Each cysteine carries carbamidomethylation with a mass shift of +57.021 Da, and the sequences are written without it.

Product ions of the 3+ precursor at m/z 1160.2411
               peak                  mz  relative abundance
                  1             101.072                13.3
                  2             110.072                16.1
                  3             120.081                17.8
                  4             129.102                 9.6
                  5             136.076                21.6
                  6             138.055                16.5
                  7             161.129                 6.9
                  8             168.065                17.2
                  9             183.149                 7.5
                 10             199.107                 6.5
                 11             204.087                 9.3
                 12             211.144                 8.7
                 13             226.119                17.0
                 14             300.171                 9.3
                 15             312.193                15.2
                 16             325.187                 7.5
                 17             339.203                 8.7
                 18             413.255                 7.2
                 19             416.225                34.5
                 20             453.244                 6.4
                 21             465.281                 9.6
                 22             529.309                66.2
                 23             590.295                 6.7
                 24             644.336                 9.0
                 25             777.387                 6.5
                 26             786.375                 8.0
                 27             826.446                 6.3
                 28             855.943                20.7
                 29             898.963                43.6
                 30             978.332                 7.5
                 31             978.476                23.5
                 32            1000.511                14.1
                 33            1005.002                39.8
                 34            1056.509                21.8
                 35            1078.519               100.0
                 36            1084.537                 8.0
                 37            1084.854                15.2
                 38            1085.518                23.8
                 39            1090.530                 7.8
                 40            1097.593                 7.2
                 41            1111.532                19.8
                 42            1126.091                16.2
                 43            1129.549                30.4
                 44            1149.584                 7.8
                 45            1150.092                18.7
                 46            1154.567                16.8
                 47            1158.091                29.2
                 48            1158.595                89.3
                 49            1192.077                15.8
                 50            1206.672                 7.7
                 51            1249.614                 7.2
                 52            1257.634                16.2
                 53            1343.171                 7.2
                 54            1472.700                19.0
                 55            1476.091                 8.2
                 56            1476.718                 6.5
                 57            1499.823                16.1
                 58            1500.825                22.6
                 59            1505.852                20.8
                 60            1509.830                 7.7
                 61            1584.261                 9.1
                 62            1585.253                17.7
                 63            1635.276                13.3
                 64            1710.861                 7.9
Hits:
- LPTPQEETSLTLCPDSPQNLKEEGGLDLPSGR: 0.90
Theoretical neutral mass: 3477.6933 Da
Error: +2.3 ppm
Protein: NAC-alpha domain-containing protein 1 (NACAD, O15069)
Location: 546-577
Organism: Homo sapiens
Neutral mass: 3477.701 Da
Residues the ladder does not order: L1-P2, P4-L10, T11-C13, P14-D15, S16-L20, E23-L26, P29-R32
Annotated peaks: {"y4": 416.225, "y5": 529.309, "y6": 644.336, "y10": 1000.511, "y11": 1129.549, "y12": 1257.634, "y17++": 898.963, "y19++": 1005.002, "y22++": 1192.077, "y29++": 1584.261, "y29+++": 1056.509, "b2": 211.144, "b3": 312.193, "y11-H2O": 1111.532, "a2": 183.149, "precursor-NH3+++": 1154.567, "internal PQNL": 453.244, "immonium Q": 101.072}

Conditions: The biological material was derived from Homo sapiens. Conditions of this sample: strain: SH-SY5Y; material: cells; genotype: tetracycline-inducible TrkA expression, induced; treatment: NGF, unstimulated control (SILAC mix); method: Q Exactive, triple SILAC labelling; extract: whole proteome, fractionated; silac time points: 0, 24, 48 h; fraction: F1. Digested with trypsin. Ions fragmented via HCD.